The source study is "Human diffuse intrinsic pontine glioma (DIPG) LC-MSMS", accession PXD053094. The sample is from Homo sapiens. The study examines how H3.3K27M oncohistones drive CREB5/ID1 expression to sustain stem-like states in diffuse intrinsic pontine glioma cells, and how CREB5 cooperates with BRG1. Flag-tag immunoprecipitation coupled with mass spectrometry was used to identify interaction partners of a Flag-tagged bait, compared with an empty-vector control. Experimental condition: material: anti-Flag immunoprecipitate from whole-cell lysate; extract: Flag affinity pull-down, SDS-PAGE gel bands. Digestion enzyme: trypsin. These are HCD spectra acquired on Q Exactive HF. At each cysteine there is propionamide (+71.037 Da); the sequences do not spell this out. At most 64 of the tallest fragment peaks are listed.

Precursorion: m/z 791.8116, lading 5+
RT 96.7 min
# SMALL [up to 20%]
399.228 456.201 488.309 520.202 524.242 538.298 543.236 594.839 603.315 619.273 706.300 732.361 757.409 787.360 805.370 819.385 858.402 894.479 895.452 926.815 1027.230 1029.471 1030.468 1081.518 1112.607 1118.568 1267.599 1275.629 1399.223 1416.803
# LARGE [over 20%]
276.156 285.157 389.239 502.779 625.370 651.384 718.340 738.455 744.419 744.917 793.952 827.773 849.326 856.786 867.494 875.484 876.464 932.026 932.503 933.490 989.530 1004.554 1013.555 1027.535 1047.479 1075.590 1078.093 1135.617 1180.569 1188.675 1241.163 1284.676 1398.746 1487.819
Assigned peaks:
- y2, 276.156
- y3, 389.239
- y4, 488.309
- y5, 625.370
- y6, 738.455
- y7, 867.494
- y8, 1004.554
- y8++, 502.779
- y9, 1075.590
- y9++, 538.298
- y10, 1188.675
- y10++, 594.839
- y11++, 651.384
- y12, 1416.803
- y13, 1487.819
- y13++, 744.419
- y14++, 793.952
- y15++, 875.484
- y16++, 932.026
- y17++, 1013.555
- y21++, 1241.163
- y21+++, 827.773
- y22++, 1284.676
- y22+++, 856.786
- y23+++, 894.479
- y24+++, 932.503
- b4, 399.228
- b6, 603.315
- b7, 718.340
- b8, 805.370
- b11, 1047.479
- b8-H2O, 787.360
- b9-H2O, 858.402
- b11-H2O, 1029.471
- int(NGI), 285.157
- int(PDDKY), 619.273
- int(PDDKYI), 732.361
- y13++ M+1, 744.917
- b11-H2O M+1, 1030.468
Top hit: VVAEGFDSANGINISPDDKYIYVADILAHEIHVLEK 99%
PTMs: none
Formula: C179H276N44O57
Calculated monoisotopic mass: 3954.0051 Da
Error: +4.2 ppm
Explained intensity: 72%
Backbone bonds with an ion: 25 of 35
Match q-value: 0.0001
Source protein: Serum paraoxonase/arylesterase 2 (PON2, Q15165)
Species: Homo sapiens
Precursor neutral mass: 3954.022 Da
Order taken from the database: V1-E4, G5-F6, A9-G11, P16-K19, E35-K36